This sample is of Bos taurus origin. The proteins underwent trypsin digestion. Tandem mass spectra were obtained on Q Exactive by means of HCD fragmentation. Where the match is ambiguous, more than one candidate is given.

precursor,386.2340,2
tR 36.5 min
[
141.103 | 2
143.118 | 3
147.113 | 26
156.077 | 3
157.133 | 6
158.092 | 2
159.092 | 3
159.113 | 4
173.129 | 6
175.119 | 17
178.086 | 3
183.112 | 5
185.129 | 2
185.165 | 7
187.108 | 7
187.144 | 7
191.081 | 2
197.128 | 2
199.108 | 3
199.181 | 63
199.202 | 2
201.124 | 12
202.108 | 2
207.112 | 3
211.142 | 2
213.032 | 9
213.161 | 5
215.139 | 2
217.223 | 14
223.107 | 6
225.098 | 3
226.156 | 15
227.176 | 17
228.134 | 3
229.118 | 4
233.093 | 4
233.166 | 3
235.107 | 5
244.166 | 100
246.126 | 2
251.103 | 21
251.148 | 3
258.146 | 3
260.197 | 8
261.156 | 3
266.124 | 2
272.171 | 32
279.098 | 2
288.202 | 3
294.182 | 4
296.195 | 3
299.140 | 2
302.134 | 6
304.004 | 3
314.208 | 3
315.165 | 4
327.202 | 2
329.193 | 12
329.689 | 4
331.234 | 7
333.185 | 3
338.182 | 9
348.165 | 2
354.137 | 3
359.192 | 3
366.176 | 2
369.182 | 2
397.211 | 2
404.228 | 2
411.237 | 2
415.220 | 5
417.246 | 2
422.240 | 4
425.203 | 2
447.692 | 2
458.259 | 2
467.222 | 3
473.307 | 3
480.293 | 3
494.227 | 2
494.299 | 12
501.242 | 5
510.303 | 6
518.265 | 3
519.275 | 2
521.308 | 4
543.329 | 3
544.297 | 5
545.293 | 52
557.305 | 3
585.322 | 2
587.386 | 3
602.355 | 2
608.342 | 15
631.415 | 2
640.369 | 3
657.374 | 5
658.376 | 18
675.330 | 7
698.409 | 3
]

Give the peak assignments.
147.11  y1 +K
244.17  y2 +P
359.19  y3 +D
458.26  y4 +V
545.29  y5 +S
658.38  y6 +L
329.69  y6^2
227.18  b2 +LL
314.21  b3 +S
226.16  y2-H2O
640.37  y6-H2O
296.20  b3-H2O
199.18  a2
159.11  int(SV-CO)
173.13  int(LS-CO)
183.11  int(LS-H2O)
187.11  int(SV)
201.12  int(LS)
302.13  int(SVD)
415.22  int(LSVD)

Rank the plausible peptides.
LLSVDPK
Confidence: 0.99

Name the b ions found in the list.
b2 and b3.

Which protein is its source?
Interferon-induced, double-stranded RNA-activated protein kinase (EIF2AK2, F6Q5B6), residues 505 to 511 (other genes whose proteins hold it: 1).

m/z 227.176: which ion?
The ion observed at m/z 227.176 is b2. It represents the first 2 residues (LL), charge 1+.

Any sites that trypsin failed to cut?
No missed cleavages.